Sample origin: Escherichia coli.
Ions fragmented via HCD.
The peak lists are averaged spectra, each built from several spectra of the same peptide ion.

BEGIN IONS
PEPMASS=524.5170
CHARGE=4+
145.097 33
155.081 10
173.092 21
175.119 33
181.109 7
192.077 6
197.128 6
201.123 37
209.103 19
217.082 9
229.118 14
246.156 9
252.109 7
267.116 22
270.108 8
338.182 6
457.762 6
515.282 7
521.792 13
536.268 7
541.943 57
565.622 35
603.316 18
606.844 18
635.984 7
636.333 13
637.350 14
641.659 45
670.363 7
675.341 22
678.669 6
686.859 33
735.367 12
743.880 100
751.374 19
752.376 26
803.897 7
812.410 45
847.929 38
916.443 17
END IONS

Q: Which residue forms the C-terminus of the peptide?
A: Residue: arginine (R).

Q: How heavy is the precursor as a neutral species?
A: With 1.00728 as the proton mass, (m/z − 1.00728) × 4 = 2094.039 Da.

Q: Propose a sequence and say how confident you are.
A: ATDIAHNC[+57.0215]GLQQVNRLER (99%)

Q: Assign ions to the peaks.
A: a2 at 145.097; b2-H2O at 155.081; b2 at 173.092; y1 at 175.119; internal AH-CO at 181.109; internal DI-CO at 201.123; internal AH at 209.103; internal TD at 217.082; internal DI at 229.118; internal HN at 252.109; b3-H2O at 270.108; y7++ at 457.762; y8++ at 521.792; y13+++ at 541.943; y14+++ at 565.622; y15+++ at 603.316; y10++ at 606.844; y16+++ at 641.659; y5-NH3 at 670.363; y17+++ at 675.341; y11++ at 686.859; y12-NH3++ at 735.367; y12++ at 743.880; y13-NH3++ at 803.897; y13++ at 812.410; y14++ at 847.929

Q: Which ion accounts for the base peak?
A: The peak at m/z 743.880 belongs to y12++, i.e. the last 12 residues (NCGLQQVNRLER), charge 2+.

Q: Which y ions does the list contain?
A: y1, y7, y8, y10, y11, y12, y13, y14, y15, y16 and y17.

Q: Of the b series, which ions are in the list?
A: b2.

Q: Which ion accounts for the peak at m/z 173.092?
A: m/z 173.092 is b2: the first 2 residues (AT), charge 1+.